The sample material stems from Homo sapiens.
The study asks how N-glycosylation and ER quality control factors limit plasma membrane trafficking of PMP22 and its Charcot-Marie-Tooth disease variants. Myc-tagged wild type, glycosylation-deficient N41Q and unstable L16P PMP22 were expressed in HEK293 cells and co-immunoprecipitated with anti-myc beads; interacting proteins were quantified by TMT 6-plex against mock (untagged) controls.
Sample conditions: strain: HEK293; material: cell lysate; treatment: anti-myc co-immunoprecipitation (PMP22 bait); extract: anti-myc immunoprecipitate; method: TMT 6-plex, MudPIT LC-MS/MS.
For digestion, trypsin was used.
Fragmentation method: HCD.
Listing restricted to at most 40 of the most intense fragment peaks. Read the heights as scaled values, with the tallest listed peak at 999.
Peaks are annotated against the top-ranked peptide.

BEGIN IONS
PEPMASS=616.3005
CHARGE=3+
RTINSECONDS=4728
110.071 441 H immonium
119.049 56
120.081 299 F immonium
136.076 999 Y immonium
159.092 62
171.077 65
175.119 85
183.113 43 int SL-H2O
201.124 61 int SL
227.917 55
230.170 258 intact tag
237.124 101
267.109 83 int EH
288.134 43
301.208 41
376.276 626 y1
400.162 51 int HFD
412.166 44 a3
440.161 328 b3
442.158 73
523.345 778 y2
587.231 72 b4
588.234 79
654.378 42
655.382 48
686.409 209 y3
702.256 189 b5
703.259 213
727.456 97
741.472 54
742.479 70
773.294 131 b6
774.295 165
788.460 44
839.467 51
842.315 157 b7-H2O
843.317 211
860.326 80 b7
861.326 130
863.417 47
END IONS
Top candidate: [+42.0106]-MEHFDASLSTYFK[+229.1629]
Confidence in the match: 0.99
Also possible: none close
Modifications: acetylation on the N-terminus and a TMT 6/10/11-plex tag on K13 | Formula: C82[13C]4H124N17[15N]O25S | Matched intensity: 73% | Bonds covered: 8 of 12 | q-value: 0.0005 | Protein match: Very long chain fatty acid elongase 5 (ELOVL5, Q9NYP7) | Organism: Homo sapiens | Precursor neutral mass: 1845.880 Da